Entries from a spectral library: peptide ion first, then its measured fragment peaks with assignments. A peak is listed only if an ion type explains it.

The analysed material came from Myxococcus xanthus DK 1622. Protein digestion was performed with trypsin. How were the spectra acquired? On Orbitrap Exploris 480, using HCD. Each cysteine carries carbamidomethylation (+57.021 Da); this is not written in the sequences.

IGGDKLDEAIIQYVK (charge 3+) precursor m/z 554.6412
292.131=0.03 [internal QY], 316.115=0.02 [internal DEA]
325.697=0.06 [y5 2+], 343.162=0.03 [b4]
355.234=0.04 [internal IIQ], 358.172=0.09 [internal GGDK]
391.195=0.04 [internal QYV], 405.213=0.12 [internal IQY]
409.245=0.21 [y3], 414.238=0.03 [internal GDKL]
414.711=0.02 [b8 2+], 429.197=0.05 [internal LDEA]
443.261=0.03 [a5], 450.226=0.08 [b9 2+]
453.245=0.08 [b5-H2O], 471.255=0.17 [b5]
504.279=0.05 [internal IQYV], 506.768=0.03 [b10 2+]
507.273=0.03 [b10 2+ 13C], 518.301=0.03 [internal IIQY]
519.293=0.08 [y4-H2O], 520.277=0.12 [y4-NH3]
537.304=0.30 [y4], 584.343=0.07 [b6]
650.387=0.67 [y5], 660.384=0.08 [y11 2+]
699.371=0.08 [b7], 737.400=0.03 [y13-H2O 2+]
746.407=0.11 [y13 2+], 763.470=0.26 [y6]
765.919=0.06 [y14-H2O 2+], 774.917=1.00 [y14 2+]
828.411=0.15 [b8], 834.513=0.14 [y7]
871.453=0.04 [a9], 881.440=0.05 [b9-H2O]
899.446=0.60 [b9], 963.552=0.09 [y8]
1012.531=0.20 [b10], 1078.578=0.26 [y9]
1191.662=0.17 [y10]
Confidence: high, 99%

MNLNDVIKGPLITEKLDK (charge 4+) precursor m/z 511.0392
262.141=0.16 [y2], 268.166=0.10 [internal GPL]
329.146=0.30 [internal NDV], 343.163=0.14 [internal LND]
367.208=0.24 [y6 2+], 375.223=0.23 [y3]
414.589=0.11 [y11 3+], 423.751=0.11 [y7 2+]
442.230=0.21 [internal LNDV], 472.278=0.09 [internal ITEK]
503.320=0.18 [y4], 506.785=0.14 [p-NH3 4+]
507.035=0.10 [p-NH3 4+ 13C], 528.821=0.11 [y9 2+]
557.331=0.40 [y10 2+], 561.663=0.18 [y15 3+]
561.994=0.21 [y15 3+ 13C], 588.246=0.10 [b5]
599.357=0.24 [y16 3+], 599.690=0.33 [y16 3+ 13C]
621.378=0.61 [y11 2+], 637.375=0.19 [y17 3+]
677.919=0.36 [y12 2+], 715.402=0.12 [y6-H2O]
727.460=0.28 [y13 2+], 733.409=1.00 [y6]
784.967=0.63 [y14 2+], 832.981=0.09 [y15-H2O 2+]
833.473=0.19 [y15-NH3 2+], 841.989=0.96 [y15 2+]
846.496=0.36 [y7], 959.579=0.09 [y8]
1056.640=0.16 [y9], 1113.654=0.49 [y10]
1241.751=0.12 [y11]
Confidence: high, 99%

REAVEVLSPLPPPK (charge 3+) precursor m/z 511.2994
324.708=0.17 [y6 2+], 341.219=0.26 [y3]
342.687=0.05 [b6 2+], 368.224=0.06 [y7 2+]
438.272=1.00 [y4], 442.744=0.05 [b8 2+]
456.256=0.11 [b4], 585.299=0.71 [b5]
648.407=0.32 [y6], 666.351=0.09 [b6-H2O]
684.368=0.81 [b6], 735.441=0.32 [y7]
769.457=0.07 [a7], 797.451=0.22 [b7]
848.528=0.08 [y8], 866.469=0.07 [b8-H2O]
884.483=0.11 [b8]
Confidence: high, 99%